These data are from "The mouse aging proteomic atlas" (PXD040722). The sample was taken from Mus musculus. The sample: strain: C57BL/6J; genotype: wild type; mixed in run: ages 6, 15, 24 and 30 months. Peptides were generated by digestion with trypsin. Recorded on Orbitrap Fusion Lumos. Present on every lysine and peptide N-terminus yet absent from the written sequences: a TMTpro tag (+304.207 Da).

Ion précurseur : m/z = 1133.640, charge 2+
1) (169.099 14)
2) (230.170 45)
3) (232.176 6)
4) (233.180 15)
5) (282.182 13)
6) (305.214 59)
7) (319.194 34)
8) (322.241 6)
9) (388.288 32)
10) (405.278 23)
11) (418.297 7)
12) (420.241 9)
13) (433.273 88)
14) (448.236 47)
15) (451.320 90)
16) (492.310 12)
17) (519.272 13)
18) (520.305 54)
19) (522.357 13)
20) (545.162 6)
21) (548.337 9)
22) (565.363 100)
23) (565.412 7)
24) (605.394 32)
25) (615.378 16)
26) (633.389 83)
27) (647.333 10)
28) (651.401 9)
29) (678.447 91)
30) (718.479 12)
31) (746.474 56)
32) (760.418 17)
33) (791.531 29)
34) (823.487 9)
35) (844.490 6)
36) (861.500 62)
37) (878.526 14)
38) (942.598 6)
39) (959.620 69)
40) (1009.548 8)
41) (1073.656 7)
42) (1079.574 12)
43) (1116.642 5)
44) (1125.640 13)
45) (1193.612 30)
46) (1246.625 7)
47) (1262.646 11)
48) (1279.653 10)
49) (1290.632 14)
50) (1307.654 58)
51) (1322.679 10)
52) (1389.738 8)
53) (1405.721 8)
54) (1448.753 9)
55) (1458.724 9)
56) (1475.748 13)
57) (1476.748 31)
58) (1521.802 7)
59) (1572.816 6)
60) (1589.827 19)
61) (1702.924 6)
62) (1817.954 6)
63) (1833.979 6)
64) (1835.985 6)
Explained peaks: y1+ (451.320) | y2+ (565.363) | y3+ (678.447) | y4+ (791.531) | y6+ (959.620) | y7+ (1073.656) | b1+ (433.273) | b2+ (520.305) | b3+ (633.389) | b4+ (746.474) | b5+ (861.500) | b6+ (1079.574) | b7+ (1193.612) | b8+ (1307.654) | b10+ (1475.748) | y2-NH3+ (548.337) | y6-NH3+ (942.598) | b3-H2O+ (615.378) | b8-NH3+ (1290.632) | b10-NH3+ (1458.724) | a1+ (405.278) | a2+ (492.310) | a3+ (605.394) | a4+ (718.479) | a8+ (1279.653) | internal-PA (169.099) | internal-PAI (282.182) | tag ion (305.214)
Peptide matches:
1. QSLIDW[Dioxidation]NNPAIINK (good)
PTMs: dioxidation on W6
Calculated monoisotopic mass: 2265.2614 Da
Bond coverage: 12 of 13
Measured neutral mass: 2265.265 Da